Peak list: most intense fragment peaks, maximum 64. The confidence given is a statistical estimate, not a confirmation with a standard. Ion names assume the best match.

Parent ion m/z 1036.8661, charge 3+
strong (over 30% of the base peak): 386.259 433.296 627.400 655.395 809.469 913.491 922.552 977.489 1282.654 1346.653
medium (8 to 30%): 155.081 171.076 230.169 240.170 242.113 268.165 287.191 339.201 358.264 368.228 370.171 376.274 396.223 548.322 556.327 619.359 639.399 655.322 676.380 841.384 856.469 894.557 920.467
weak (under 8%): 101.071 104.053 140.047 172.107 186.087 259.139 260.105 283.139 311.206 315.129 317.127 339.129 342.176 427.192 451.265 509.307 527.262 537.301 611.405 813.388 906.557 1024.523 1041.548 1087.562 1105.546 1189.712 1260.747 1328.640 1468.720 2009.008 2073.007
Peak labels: y1 (376.274), y2 (433.296), y3 (548.322), y4 (619.359), y5 (676.380), y7 (920.467), y8 (977.489), y9 (1105.546), y12 (1346.653), b1 (287.191), b2 (386.259), b4 (556.327), b5 (655.395), b7 (809.469), b8 (922.552), b11 (1189.712), b12 (1260.747), y7-CH4SO (856.469), y8-CH4SO (913.491), y9-CH4SO (1041.548), y12-CH4SO (1282.654), y12-H2O (1328.640), y14-CH4SO (1468.720), a2 (358.264), a5 (627.400), a8 (894.557), internal-PG (155.081), internal-P[+15.9949]G (171.076), internal-QG (186.087), internal-P[+15.9949]GA (242.113), internal-MQ (260.105), internal-PGI (268.165), internal-QGP (283.139), internal-QGE (315.129), internal-GMQ (317.127), internal-PGLA (339.201), internal-P[+15.9949]GAQ (370.171), internal-PGLAG (396.223), internal-P[+15.9949]GAQG (427.192), internal-PGLAGM (527.262), internal-P[+15.9949]GVPGI (537.301), immonium Q (101.071), immonium M (104.053), whole tag (230.169)
Proposed peptide: [+229.1629]-GVP[+15.9949]GVPGIPGLAGMQGEP[+15.9949]GAQGPM[+15.9949]GADGK[+229.1629]
Certainty: low
Not ruled out: [+229.1629]-GVP[+15.9949]GVPGIPGLAGMQGEP[+15.9949]GAQGP[+15.9949]MGADGK[+229.1629] (very low)
The doubt is over which residue is modified.
Measured neutral mass: 3107.576 Da

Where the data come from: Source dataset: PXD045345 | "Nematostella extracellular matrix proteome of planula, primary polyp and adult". Sampled organism(s): Nematostella vectensis. Experimental condition: material: decellularized mesoglea (extracellular matrix). Peptides were produced with trypsin as the protease. Spectra from Q Exactive.